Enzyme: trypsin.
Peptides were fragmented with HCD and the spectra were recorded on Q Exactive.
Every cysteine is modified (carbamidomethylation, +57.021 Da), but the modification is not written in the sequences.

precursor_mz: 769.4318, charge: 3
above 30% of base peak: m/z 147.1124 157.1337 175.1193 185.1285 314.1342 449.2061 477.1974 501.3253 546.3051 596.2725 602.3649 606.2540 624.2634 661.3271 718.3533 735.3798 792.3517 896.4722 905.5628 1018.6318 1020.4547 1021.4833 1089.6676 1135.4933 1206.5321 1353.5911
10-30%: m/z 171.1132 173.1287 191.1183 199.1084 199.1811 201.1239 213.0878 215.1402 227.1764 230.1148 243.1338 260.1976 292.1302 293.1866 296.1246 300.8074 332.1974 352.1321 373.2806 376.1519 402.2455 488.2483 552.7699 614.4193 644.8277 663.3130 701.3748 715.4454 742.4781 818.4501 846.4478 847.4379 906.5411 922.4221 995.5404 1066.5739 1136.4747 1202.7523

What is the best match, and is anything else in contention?
FRLEN[+0.9840]GKEELALYQIQLLK
Probability correct: 99%
Alternative assignments: -

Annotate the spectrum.
147.1124: y1 | 260.1976: y2 | 373.2806: y3 | 488.2483: b8^2 | 546.3051: b4 | 552.7699: b9^2 | 614.4193: y5 | 644.8277: b11^2 | 661.3271: b5 | 701.3748: b12^2 | 718.3533: b6 | 742.4781: y6 | 818.4501: a7 | 846.4478: b7 | 1018.6318: y8 | 1089.6676: y9 | 1202.7523: y10

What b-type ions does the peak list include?
b4, b5, b6, b7, b8, b9, b11 and b12.

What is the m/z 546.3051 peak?
Peak m/z 546.3051 -> b4: the first 4 residues (FRLE), charge 1+.